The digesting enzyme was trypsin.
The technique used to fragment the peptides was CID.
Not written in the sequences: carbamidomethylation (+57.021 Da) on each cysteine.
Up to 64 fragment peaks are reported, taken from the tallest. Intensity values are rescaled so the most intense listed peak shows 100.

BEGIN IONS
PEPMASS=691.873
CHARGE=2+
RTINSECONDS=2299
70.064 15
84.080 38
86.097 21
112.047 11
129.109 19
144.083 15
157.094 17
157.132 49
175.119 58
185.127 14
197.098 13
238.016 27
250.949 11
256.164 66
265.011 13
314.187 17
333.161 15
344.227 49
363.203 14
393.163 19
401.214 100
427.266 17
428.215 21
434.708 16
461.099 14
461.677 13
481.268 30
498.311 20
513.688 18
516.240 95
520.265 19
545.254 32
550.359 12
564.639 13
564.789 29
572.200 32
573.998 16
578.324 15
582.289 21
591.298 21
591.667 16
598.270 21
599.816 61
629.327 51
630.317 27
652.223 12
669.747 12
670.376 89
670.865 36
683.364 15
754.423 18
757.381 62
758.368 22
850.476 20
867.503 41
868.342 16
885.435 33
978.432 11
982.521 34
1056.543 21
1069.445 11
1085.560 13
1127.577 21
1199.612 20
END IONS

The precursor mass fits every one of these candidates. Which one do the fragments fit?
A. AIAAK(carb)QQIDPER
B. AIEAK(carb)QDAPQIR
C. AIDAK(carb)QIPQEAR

AIAAK(carb)QQIDPER, labeled A. Matches among the b and y ions: 15 for A, 3 for B and 3 for C.

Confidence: 0.90
Assigned peaks:
- immonium P, 70.06
- immonium L/I, 86.10
- a2, 157.13
- y1, 175.12
- b2, 185.13
- b3, 256.16
- y3, 401.21
- IAAK(carb) internal, 427.27
- y7-NH3(2+), 434.71
- b5-NH3, 481.27
- b5, 498.31
- y4, 516.24
- y8-NH3(2+), 520.27
- y10-NH3(2+), 591.30
- y10(2+), 599.82
- y5, 629.33
- precursor-NH3(2+), 683.36
- b7, 754.42
- y6, 757.38
- b8-NH3, 850.48
- b8, 867.50
- y7, 885.44
- b9, 982.52
- y8, 1056.54
- y9, 1127.58